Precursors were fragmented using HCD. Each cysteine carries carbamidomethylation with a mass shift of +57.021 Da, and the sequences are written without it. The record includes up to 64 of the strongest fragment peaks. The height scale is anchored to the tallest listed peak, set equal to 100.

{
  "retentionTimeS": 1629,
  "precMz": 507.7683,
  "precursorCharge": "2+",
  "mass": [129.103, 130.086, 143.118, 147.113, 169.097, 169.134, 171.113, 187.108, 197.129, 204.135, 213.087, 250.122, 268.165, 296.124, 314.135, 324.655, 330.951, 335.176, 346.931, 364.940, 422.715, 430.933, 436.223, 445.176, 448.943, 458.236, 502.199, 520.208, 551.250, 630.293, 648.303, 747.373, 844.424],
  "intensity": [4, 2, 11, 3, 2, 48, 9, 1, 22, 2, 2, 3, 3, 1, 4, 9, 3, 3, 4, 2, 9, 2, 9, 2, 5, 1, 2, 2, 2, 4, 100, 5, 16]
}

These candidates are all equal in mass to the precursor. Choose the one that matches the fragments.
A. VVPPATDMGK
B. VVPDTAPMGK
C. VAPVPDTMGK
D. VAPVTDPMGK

Pick C, VAPVPDTMGK. Compare the matched b and y ions: 5 for A, 4 for B, 13 for C and 11 for D.

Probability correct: 99%
Annotation: 648.303 is y6, 169.134 is int PV-CO, 197.129 is int PV, 844.424 is y8, 143.118 is a2, 422.715 is y8++, 436.223 is y4, 171.113 is b2, 324.655 is y6++, 747.373 is y7, 630.293 is y6-H2O, 314.135 is int PDT, 129.103 is y1-H2O, 268.165 is b3, 335.176 is y3, 147.113 is y1, 445.176 is int PDTM, 169.097 is int AP, 204.135 is y2, 502.199 is int PDTMG, 130.086 is y1-NH3, 213.087 is int PD, 551.250 is y5, 296.124 is int PDT-H2O, 458.236 is y9++, 187.108 is y2-NH3